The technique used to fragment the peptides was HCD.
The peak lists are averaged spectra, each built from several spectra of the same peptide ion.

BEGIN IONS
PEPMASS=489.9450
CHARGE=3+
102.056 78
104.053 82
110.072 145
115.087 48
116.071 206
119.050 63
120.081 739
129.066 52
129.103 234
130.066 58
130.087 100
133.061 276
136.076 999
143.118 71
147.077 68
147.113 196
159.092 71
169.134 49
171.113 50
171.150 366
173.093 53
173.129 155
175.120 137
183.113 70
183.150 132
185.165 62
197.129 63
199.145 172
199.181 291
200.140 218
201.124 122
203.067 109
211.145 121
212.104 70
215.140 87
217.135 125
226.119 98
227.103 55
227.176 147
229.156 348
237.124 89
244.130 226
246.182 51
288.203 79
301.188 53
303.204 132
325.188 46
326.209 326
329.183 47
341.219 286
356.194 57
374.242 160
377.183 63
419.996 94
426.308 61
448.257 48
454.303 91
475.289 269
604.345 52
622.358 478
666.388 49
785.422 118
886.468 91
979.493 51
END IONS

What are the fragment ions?
y1 +K: 147.113
y2 +V: 246.182
y3 +G: 303.204
y4 +A: 374.242
y5 +T: 475.289
y6 +F: 622.358
y7 +Y: 785.422
y8 +T: 886.468
b2 +LL: 227.176
b3 +N: 341.219
b4 +L: 454.303
y1-H2O: 129.103
y1-NH3: 130.087
y2-NH3: 229.156
y6-H2O: 604.345
b6-NH3: 666.388
a2: 199.181
a4: 426.308
internal AG: 129.066
internal TA: 173.093
internal TAGV: 329.183
internal NLQ: 356.194
internal FTAG: 377.183
imm(F): 120.081
imm(Y): 136.076

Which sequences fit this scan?
LLNLQTYFTAGVK
P(correct): 0.99

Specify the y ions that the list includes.
y1, y2, y3, y4, y5, y6, y7 and y8.

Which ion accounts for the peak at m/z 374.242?
The ion y4 accounts for m/z 374.242: the last 4 residues (AGVK), charge 1+.

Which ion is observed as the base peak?
m/z 136.076 is labelled imm(Y), which refers to the immonium ion of tyrosine.